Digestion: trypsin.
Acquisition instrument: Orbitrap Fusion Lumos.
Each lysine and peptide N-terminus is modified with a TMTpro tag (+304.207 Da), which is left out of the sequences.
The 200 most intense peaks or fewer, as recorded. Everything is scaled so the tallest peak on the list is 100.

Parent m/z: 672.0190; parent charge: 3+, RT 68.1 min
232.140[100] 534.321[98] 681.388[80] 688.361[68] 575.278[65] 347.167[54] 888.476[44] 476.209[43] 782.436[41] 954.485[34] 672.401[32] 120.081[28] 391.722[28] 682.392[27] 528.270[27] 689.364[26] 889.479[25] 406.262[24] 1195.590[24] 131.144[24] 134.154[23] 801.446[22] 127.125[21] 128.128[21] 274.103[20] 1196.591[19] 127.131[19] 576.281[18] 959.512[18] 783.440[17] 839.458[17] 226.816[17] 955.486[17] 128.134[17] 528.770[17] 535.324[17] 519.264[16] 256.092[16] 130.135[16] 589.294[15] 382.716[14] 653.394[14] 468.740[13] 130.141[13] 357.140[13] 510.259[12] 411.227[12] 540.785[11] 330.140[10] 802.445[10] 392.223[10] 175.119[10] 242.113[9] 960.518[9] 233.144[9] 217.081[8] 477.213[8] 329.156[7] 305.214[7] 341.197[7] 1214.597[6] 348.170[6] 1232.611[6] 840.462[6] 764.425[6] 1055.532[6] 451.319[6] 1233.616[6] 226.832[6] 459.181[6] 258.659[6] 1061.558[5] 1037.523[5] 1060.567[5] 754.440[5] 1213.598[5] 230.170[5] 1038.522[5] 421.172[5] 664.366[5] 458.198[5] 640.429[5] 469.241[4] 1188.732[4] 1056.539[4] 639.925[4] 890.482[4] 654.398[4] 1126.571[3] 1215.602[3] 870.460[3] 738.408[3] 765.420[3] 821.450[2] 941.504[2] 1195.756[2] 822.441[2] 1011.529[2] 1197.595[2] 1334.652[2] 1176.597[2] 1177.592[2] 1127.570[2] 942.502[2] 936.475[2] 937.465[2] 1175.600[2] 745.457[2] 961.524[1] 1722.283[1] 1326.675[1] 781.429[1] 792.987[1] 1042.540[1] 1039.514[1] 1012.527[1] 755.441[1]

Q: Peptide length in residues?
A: 16 residues long.

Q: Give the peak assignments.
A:
175.119: y1 +R
232.140: y2 +G
347.167: y3 +N[Deamidated]
476.209: y4 +E
575.278: y5 +V
688.361: y6 +L
801.446: y7 +L
888.476: y8 +S
959.512: y9 +A
1060.567: y10 +T
1232.611: y12 +GD
406.262: b1 +T
534.321: b2 +Q
681.388: b3 +F
782.436: b4 +T
839.458: b5 +G
954.485: b6 +D
1055.532: b7 +T
1126.571: b8 +A
1213.598: b9 +S
1326.675: b10 +L
329.156: y3-H2O
330.140: y3-NH3
458.198: y4-H2O
459.181: y4-NH3
870.460: y8-H2O
941.504: y9-H2O
1214.597: y12-H2O
664.366: b3-NH3
764.425: b4-H2O
821.450: b5-H2O
936.475: b6-H2O
937.465: b6-NH3
1037.523: b7-H2O
1195.590: b9-H2O
653.394: a3
754.440: a4
217.081: int(DT)
256.092: int(TGD-H2O)
274.103: int(TGD)
421.172: int(FTGD)
120.081: imm F
305.214: tag ion
127.125: reporter ion
127.131: reporter ion
128.128: reporter ion
128.134: reporter ion
130.135: reporter ion
130.141: reporter ion
131.144: reporter ion
134.154: reporter ion
233.144: y2 M+1
348.170: y3 M+1
477.213: y4 M+1
535.324: b2 M+1
576.281: y5 M+1
654.398: a3 M+1
682.392: b3 M+1
689.364: y6 M+1
755.441: a4 M+1
783.440: b4 M+1
802.445: y7 M+1
840.462: b5 M+1
889.479: y8 M+1
890.482: y8 M+2
942.502: y9-H2O M+1
955.486: b6 M+1
960.518: y9 M+1
961.524: y9 M+2
1038.522: b7-H2O M+1
1056.539: b7 M+1
1127.570: b8 M+1
1196.591: b9-H2O M+1
1197.595: b9-H2O M+2
1215.602: y12-H2O M+1
1233.616: y12 M+1

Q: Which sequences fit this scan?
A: TQFTGDTASLLVEN[Deamidated]GR - very strong

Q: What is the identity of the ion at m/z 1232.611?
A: m/z: 1232.611 | Ion: y12 | Description: the last 12 residues (GDTASLLVENGR), charge 1+